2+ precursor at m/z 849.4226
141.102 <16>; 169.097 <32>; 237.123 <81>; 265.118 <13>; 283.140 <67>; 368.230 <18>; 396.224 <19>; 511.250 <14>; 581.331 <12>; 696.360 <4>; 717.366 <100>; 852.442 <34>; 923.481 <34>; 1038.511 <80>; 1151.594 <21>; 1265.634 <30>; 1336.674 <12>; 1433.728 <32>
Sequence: TYPANIDAGVDSFSLK
Assignment confidence: 99%
PTMs: none; Chemical formula: C76H116N18O26; Calculated mass: 1696.8308 Da; Precursor error: -0.1 ppm; Explained intensity: 97%; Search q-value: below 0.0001; Species: Pseudomonas putida; Observed mass: 1696.831 Da
Ions assigned: 141.102 is internal PA-CO | 169.097 is internal PA | 237.123 is a2+ | 265.118 is b2+ | 283.140 is internal PAN | 396.224 is internal PANI | 511.250 is y10-NH3++ | 581.331 is y5+ | 696.360 is y6+ | 717.366 is y14++ | 852.442 is y8+ | 923.481 is y9+ | 1038.511 is y10+ | 1151.594 is y11+ | 1265.634 is y12+ | 1336.674 is y13+ | 1433.728 is y14+

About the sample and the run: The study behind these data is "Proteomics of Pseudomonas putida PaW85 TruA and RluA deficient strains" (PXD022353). Taxon: Pseudomonas putida KT2440. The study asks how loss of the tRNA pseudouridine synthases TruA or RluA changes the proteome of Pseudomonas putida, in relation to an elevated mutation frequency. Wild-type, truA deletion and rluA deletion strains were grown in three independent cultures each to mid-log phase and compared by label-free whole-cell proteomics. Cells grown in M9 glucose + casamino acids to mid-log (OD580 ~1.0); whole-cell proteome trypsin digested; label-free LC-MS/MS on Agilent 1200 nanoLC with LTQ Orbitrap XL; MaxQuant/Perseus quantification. The proteins underwent trypsin digestion. These spectra were measured on LTQ Orbitrap XL.